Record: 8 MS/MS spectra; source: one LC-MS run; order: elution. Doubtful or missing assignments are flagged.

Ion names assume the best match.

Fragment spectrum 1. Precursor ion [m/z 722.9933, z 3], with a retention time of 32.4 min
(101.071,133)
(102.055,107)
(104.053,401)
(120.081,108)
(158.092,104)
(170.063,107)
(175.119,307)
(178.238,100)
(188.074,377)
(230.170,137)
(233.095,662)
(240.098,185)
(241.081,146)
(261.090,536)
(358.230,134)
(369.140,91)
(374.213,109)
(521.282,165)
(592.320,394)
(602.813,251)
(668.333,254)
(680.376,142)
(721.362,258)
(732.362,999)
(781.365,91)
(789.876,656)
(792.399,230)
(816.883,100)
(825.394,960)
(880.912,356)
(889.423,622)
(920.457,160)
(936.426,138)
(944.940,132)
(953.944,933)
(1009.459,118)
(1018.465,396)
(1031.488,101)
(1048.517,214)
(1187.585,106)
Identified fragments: 175.119: y1 +R; 374.213: y3 +QA; 521.282: y4 +F; 592.320: y5 +A; 721.362: y6 +E; 792.399: y7 +A; 920.457: y8 +Q; 1048.517: y9 +Q; 602.813: y10++ +R; 668.333: y11++ +M; 732.362: y12++ +Q; 789.876: y13++ +D; 825.394: y14++ +A; 889.423: y15++ +Q; 953.944: y16++ +E; 1018.465: y17++ +E; 261.090: b2 +ME; 158.092: y1-NH3; 1031.488: y9-NH3; 1187.585: y10-NH3; 781.365: y13-NH3++; 816.883: y14-NH3++; 880.912: y15-NH3++; 944.940: y16-H2O++; 1009.459: y17-H2O++; 233.095: a2; 101.071: immonium Q; 102.055: immonium E; 104.053: immonium M; 120.081: immonium F
Proposed sequence: MEEQADQMRQQAEAFQAR
Probability correct: 0.99
Elemental formula: C87H139N29O32S2; Organism: Felis catus; Precursor neutral mass: 2165.958 Da

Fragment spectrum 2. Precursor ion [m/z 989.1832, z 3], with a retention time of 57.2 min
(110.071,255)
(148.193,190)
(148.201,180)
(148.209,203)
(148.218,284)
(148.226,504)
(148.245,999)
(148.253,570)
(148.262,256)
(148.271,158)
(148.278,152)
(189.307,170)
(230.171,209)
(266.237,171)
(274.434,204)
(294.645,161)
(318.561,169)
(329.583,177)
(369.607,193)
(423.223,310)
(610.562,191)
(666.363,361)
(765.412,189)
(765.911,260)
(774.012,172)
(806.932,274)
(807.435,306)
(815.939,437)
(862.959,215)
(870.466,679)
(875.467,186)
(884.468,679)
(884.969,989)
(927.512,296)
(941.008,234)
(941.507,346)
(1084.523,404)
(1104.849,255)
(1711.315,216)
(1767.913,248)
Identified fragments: 1084.523: y11; 666.363: b9++; 765.412: b11++ +PT; 815.939: b12++ +T; 1767.913: b13 +H; 884.468: b13++; 941.008: b14++ +I; 806.932: b12-H2O++; 807.435: b12-NH3++; 875.467: b13-H2O++; 423.223: int PPLD; 110.071: immonium H; 230.171: whole tag; 765.911: b11++ isotope; 884.969: b13++ isotope; 941.507: b14++ isotope
Proposed sequence: (tmt)-GSEK(tmt)PSTGEPTTHIPPLDSQGANSV at M+1
Probability correct: 0.60
Precursor neutral mass: 2964.528 Da (M+1 peak)

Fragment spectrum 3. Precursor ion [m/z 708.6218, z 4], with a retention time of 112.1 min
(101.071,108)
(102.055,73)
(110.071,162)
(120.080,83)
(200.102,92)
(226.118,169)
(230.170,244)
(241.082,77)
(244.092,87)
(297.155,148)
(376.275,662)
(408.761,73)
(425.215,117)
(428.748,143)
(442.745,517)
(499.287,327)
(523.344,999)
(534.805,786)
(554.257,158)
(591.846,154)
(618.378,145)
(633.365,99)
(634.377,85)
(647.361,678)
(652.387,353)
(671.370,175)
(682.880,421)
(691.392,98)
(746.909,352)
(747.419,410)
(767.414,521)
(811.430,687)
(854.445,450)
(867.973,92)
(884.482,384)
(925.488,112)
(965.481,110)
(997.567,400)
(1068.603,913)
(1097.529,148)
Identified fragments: 376.275: y1 +K(tmt); 523.344: y2 +F; 652.387: y3 +E; 767.414: y4 +N(deam); 854.445: y5 +S; 1097.529: y7 +DQ; 618.378: b3 +(tmt)-FLQ; 747.419: b4 +E; 884.482: b5 +H; 442.745: b5++; 997.567: b6 +L; 499.287: b6++; 1068.603: b7 +A; 534.805: b7++; 647.361: b9++ +PQ; 682.880: b10++ +A; 746.909: b11++ +Q; 811.430: b12++ +E; 867.973: b13++ +I; 925.488: b14++ +D; 634.377: y3-H2O; 965.481: y6-NH3; 200.102: int QA; 226.118: int PQ; 244.092: int DQ; 297.155: int APQ; 425.215: int PQAQ; 554.257: int PQAQE; 101.071: immonium Q; 102.055: immonium E; 110.071: immonium H; 120.080: immonium F; 230.170: whole tag
Proposed sequence: (tmt)-FLQEHLAPQAQEIDQSN(deam)EFK(tmt)
Probability correct: 0.99
Elemental formula: C121[13C]8H197N29[15N]2O40; Organism: Felis catus; Precursor neutral mass: 2830.458 Da

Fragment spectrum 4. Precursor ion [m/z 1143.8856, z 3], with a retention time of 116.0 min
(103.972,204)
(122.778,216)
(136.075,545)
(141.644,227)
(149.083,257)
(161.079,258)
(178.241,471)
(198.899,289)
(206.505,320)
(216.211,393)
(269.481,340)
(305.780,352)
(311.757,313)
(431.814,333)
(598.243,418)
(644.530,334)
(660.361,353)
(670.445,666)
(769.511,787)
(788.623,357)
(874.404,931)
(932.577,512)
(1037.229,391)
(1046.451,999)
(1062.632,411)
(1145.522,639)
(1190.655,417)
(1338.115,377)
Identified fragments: 874.404: y7; 1046.451: y9 +GD; 1145.522: y10 +V; 670.445: b4; 769.511: b5 +V; 932.577: b6 +Y; 1190.655: b8 +EE; 660.361: b9++ +E; 136.075: immonium Y
Proposed sequence: AIK(tmt)QVYEEEYGSSLEDDVVGDTSGYYQR
Probability correct: 0.90
Elemental formula: C147[13C]4H226N35[15N]O55; Organism: Felis catus; Precursor neutral mass: 3428.635 Da

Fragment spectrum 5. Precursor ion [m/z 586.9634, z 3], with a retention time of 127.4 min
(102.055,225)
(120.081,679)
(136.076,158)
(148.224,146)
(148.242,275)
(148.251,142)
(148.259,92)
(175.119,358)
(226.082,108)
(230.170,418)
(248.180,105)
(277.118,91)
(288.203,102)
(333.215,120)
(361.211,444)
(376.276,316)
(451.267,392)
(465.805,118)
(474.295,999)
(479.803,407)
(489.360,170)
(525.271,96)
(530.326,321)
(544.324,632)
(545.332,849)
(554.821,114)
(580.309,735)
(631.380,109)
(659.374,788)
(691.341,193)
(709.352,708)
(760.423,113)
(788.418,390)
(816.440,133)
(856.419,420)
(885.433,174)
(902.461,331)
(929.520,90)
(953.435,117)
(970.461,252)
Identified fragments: 175.119: y1 +R; 288.203: y2 +L; 451.267: y3 +Y; 580.309: y4 +E; 709.352: y5 +E; 856.419: y6 +F; 970.461: y7 +N; 361.211: b1 +(tmt)-M; 474.295: b2 +L; 545.332: b3 +A; 659.374: b4 +N; 788.418: b5 +E; 902.461: b6 +N; 691.341: y5-H2O; 953.435: y7-NH3; 885.433: b6-NH3; 333.215: a1; 631.380: a4; 760.423: a5; 277.118: int FE; 102.055: immonium E; 120.081: immonium F; 136.076: immonium Y; 230.170: whole tag
Proposed sequence: (tmt)-MLANENFEEYLR at M+1
Probability correct: 0.99
Elemental formula: C75[13C]4H121N18[15N]O24S; Organism: Felis catus; Precursor neutral mass: 1757.868 Da (M+1 peak)

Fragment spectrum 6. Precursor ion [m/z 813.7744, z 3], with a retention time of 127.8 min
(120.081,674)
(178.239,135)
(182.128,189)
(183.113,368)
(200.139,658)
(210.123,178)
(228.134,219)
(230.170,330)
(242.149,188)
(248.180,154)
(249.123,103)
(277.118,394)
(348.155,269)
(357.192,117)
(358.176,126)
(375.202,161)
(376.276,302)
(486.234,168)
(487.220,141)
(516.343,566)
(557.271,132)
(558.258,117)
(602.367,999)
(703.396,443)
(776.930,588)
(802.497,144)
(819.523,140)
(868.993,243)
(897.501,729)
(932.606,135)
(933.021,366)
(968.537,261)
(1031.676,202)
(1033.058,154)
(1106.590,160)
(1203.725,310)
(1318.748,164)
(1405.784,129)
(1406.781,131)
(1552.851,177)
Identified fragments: 376.276: y1 +K(tmt); 819.523: y5; 932.606: y6 +L; 1031.676: y7 +V; 516.343: y7++; 1203.725: y9 +GD; 602.367: y9++; 1318.748: y10 +D; 1405.784: y11 +S; 703.396: y11++; 1552.851: y12 +F; 776.930: y12++; 868.993: y14++ +LA; 897.501: y15++ +G; 933.021: y16++ +A; 968.537: y17++ +A; 1033.058: y18++ +E; 1106.590: y19++ +F; 228.134: b2 +QV; 375.202: b3 +F; 802.497: y5-NH3; 210.123: b2-H2O; 357.192: b3-H2O; 358.176: b3-NH3; 486.234: b4-H2O; 487.220: b4-NH3; 557.271: b5-H2O; 558.258: b5-NH3; 200.139: a2; 242.149: int AGL; 249.123: int FE-CO; 277.118: int FE; 348.155: int FEA; 120.081: immonium F; 230.170: whole tag; 1406.781: y11 isotope
Proposed sequence: QVFEAAGLAFSDGDVLTSVRK(tmt)
Probability correct: 0.99
Elemental formula: C106[13C]4H176N27[15N]O34; Organism: Felis catus; Precursor neutral mass: 2438.301 Da

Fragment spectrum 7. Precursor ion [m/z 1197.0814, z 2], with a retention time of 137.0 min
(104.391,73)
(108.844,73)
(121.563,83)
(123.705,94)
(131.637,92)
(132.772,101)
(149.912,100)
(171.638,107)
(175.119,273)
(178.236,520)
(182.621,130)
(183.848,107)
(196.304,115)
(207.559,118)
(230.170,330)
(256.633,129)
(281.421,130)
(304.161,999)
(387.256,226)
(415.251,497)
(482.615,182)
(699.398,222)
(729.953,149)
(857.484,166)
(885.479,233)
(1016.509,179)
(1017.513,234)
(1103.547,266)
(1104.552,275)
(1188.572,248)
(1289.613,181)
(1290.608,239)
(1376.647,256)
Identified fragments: 175.119: y1 +R; 304.161: y2 +E; 1289.613: y11; 1376.647: y12 +S; 415.251: b2 +(tmt)-GQ; 699.398: b5 +LGN; 885.479: b6 +W; 1103.547: b8 +MS; 387.256: a2; 857.484: a6; 230.170: whole tag; 1104.552: b8 isotope; 1290.608: y11 isotope
Proposed sequence: (tmt)-GQLGNWMSPAEFQQAVDER at M+1
Probability correct: 0.90
Elemental formula: C101[13C]4H159N28[15N]O33S; Organism: Felis catus; Precursor neutral mass: 2392.148 Da (M+1 peak)

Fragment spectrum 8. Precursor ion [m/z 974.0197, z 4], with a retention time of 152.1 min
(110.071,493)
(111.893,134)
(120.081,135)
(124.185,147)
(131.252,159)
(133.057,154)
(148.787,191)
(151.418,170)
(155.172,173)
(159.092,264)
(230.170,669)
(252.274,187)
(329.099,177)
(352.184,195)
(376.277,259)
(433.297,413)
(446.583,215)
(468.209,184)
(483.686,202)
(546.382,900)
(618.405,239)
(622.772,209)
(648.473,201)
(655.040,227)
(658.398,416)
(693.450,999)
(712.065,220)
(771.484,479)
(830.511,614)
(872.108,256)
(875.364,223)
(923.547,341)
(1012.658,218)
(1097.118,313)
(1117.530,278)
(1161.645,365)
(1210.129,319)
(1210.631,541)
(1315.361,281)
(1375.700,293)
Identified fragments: 376.277: y1 +K(tmt); 433.297: y2 +G; 546.382: y3 +L; 693.450: y4 +F; 830.511: y5 +H; 658.398: b4; 771.484: b5 +L; 1210.129: b18++; 110.071: immonium H; 120.081: immonium F; 159.092: immonium W; 230.170: whole tag; 1210.631: b18++ isotope
Proposed sequence: (tmt)-SIVELVSSSLNK(tmt)ESNEEDTEQVWHFLGK(tmt) at M+1
Probability correct: 0.85
Elemental formula: C164[13C]12H278N39[15N]3O56; Organism: Felis catus; Precursor neutral mass: 3892.050 Da (M+1 peak)

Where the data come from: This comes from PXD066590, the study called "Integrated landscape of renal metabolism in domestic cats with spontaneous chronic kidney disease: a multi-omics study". The sample material stems from Felis catus. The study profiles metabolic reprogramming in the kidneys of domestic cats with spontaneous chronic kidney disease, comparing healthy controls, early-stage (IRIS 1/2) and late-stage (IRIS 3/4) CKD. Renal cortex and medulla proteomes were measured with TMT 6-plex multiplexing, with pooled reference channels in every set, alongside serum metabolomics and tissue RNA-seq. Experimental condition: material: kidney medulla. Proteins were cut into peptides with trypsin. The instrument was Orbitrap Fusion Lumos.